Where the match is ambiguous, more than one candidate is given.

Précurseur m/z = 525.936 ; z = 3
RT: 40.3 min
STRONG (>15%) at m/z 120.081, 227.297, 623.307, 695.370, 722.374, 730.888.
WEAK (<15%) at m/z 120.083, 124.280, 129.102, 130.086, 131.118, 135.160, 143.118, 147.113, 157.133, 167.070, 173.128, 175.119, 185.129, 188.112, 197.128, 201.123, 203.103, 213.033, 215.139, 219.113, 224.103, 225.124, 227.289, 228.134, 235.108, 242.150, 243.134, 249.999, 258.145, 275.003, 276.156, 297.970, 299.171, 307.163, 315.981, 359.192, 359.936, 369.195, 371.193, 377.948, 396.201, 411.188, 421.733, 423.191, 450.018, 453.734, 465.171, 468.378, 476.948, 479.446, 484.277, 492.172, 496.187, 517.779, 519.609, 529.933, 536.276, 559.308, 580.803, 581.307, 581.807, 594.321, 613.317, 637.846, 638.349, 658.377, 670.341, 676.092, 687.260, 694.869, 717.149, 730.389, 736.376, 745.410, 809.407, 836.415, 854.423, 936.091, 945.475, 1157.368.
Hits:
#1 LQEIEGPSVSIM(ox)EK, 0.99
Chemical formula: C67H114N16O25S
Matched intensity: 35%
Cleavages seen: 12 of 13
Measured neutral mass: 1574.786 Da
Residues whose order the peaks leave open: L1-Q2
Annotated peaks:
129.102,y1-H2O
130.086,y1-NH3
147.113,y1
225.124,b2-NH3
242.150,b2
258.145,y2-H2O
276.156,y2
359.192,y3-CH4SO
371.193,b3
396.201,y7-H2O++
421.733,y8-CH4SO++
423.191,y3
453.734,y8++
484.277,b4
536.276,y4
559.308,y5-CH4SO
613.317,b5
623.307,y5
658.377,y6-CH4SO
670.341,b6
722.374,y6
745.410,y7-CH4SO
809.407,y7
836.415,b8-H2O
854.423,b8
945.475,y9-H2O

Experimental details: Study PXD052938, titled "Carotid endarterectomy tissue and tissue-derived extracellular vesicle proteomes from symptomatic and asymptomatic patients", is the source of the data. The sample is from Homo sapiens. Carotid endarterectomy specimens from symptomatic and asymptomatic patients were dissected into the maximally diseased plaque zone and adjacent marginal zones. Extracellular vesicles were isolated from each region and profiled by label-free proteomics alongside a subset of intact tissues. The aim is to see how the plaque vesicle proteome differs by symptom status and tissue region. Digestion protease: trypsin. Recorded with HCD fragmentation (instrument: Orbitrap Exploris 480).